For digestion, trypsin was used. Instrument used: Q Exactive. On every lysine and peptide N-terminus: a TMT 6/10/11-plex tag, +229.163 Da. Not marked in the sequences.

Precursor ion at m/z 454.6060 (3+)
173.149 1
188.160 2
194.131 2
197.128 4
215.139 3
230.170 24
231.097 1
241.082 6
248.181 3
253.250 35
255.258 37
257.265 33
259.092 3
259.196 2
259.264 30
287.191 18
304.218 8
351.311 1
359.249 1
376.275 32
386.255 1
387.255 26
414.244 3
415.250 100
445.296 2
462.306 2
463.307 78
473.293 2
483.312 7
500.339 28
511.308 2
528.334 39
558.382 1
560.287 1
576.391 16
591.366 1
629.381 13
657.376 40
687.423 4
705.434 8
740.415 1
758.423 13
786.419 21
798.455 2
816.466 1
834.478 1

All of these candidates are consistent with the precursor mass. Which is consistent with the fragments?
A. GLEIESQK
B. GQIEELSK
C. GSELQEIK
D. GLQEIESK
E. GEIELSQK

B; GQIEELSK. The counts of b and y ions that match are 3 for A, 10 for B, 2 for C, 7 for D and 3 for E.

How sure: 99%
Peak assignments: y1+ +K at 376.275, y2+ +S at 463.307, y3+ +L at 576.391, y4+ +E at 705.434, y5+ +E at 834.478, b1+ +G at 287.191, b2+ +Q at 415.250, b3+ +I at 528.334, b4+ +E at 657.376, b5+ +E at 786.419, y1-NH3+ at 359.249, y2-H2O+ at 445.296, y3-H2O+ at 558.382, y4-H2O+ at 687.423, y5-H2O+ at 816.466, b3-NH3+ at 511.308, a1+ at 259.196, a2+ at 387.255, a3+ at 500.339, a4+ at 629.381, a5+ at 758.423, internal-EE-CO at 231.097, internal-EE-H2O at 241.082, internal-EE at 259.092, cleaved tag at 230.170